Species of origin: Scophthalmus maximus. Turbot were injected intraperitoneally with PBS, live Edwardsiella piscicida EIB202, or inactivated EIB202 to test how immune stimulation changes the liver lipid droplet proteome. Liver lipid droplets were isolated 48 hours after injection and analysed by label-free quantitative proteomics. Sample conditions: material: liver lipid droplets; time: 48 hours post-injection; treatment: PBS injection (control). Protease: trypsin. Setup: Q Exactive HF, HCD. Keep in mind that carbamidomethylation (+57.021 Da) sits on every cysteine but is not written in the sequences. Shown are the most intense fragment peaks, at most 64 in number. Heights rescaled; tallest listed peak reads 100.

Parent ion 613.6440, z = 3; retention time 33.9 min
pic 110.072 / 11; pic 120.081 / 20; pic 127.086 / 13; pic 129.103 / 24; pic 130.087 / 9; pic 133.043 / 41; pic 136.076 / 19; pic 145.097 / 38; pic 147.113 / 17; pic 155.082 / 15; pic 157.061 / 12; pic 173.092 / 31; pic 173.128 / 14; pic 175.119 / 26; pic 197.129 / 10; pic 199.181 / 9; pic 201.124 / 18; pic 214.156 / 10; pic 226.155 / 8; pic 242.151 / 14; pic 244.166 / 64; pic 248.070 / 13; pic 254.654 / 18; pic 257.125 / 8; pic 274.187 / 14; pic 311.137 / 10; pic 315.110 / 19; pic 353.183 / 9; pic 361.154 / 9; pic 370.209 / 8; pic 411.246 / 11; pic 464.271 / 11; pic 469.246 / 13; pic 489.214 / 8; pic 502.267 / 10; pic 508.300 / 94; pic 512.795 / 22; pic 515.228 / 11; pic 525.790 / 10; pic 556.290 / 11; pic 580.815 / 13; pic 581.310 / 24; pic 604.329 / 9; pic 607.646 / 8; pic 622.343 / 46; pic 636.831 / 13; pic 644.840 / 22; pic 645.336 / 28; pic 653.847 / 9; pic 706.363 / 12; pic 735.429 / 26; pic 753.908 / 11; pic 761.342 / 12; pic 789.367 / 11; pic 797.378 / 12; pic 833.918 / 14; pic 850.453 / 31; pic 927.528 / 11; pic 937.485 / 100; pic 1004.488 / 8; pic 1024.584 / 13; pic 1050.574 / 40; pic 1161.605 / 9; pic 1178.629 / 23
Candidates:
1) ATCSLQQLSDLNPHVR [very high]
Formula: C76H127N25O26S; Error: -0.2 ppm; Explained intensity: 69%; Cleavages seen: 13 of 15; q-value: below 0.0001; Measured neutral mass: 1837.910 Da; Order not fixed by the main ion series: A1-T2, S4-L5
Fragment annotation:
  175.12 y(1) +R
  274.19 y(2) +V
  411.25 y(3) +H
  508.30 y(4) +P
  254.65 y(4)^2
  622.34 y(5) +N
  735.43 y(6) +L
  850.45 y(7) +D
  937.49 y(8) +S
  469.25 y(8)^2
  1050.57 y(9) +L
  525.79 y(9)^2
  1178.63 y(10) +Q
  653.85 y(11)^2 +Q
  753.91 y(13)^2 +SL
  833.92 y(14)^2 +C
  173.09 b(2) +AT
  1161.61 y(10)-17
  580.82 y(10)-18^2
  581.31 y(10)-17^2
  644.84 y(11)-18^2
  645.34 y(11)-17^2
  155.08 b(2)-18
  315.11 b(3)-18
  515.23 b(5)-18
  145.10 a(2)
  607.65 prec-18^3
  173.13 int SL-28
  201.12 int SL
  214.16 int LQ-28
  242.15 int LQ
  248.07 int CS
  257.13 int QQ
  361.15 int CSL
  370.21 int LQQ
  489.21 int CSLQ
  110.07 H immonium
  133.04 C(cam) immonium